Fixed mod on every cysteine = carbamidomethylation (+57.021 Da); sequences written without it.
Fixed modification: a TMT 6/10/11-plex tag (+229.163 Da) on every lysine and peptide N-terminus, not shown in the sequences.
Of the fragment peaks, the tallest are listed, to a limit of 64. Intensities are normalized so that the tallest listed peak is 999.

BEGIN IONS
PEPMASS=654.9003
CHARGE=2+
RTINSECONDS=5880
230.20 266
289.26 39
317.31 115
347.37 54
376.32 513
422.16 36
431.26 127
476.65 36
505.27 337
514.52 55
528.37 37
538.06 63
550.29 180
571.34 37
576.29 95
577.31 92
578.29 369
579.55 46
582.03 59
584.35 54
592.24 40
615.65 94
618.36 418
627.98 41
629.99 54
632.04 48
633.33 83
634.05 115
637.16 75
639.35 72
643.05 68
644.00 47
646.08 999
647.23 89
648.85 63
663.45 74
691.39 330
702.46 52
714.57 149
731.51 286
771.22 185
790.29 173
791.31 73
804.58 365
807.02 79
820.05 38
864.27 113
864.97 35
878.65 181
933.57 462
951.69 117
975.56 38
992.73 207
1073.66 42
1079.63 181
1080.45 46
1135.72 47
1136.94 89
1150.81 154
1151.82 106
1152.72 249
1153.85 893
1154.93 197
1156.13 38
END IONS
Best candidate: SNFLLQ(deam)K
How sure: secure
Formula: C55[13C]8H103N11[15N]2O16 | Calculated monoisotopic mass: 1307.7855 Da | Matched intensity: 52% | From protein: Ankyrin repeat protein (PAPYR_10338, A0ABQ8U654) | Neutral mass: 1307.786 Da
Interpreted peaks:
ion	m/z
a1+	289.26
b1+	317.31
y1+	376.32
b2+	431.26
y2+	505.27
a3+	550.29
b3+	578.29
y3+	618.36
p-H2O++	646.08
a4+	663.45
b4+	691.39
y4-NH3+	714.57
y4+	731.51
b5+	804.58
y5+	878.65
b6+	933.57
y6-NH3+	975.56
y6+	992.73

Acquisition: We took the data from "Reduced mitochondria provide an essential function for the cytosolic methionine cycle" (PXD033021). Sample origin: Paratrimastix pyriformis. Sample details: material: cells; tmt channels: differential centrifugation subcellular fractions (LOPIT). Digest: trypsin. Fragment spectra were generated by CID and measured on Orbitrap Fusion. Fragment masses are of low resolution, good to about 0.5 m/z.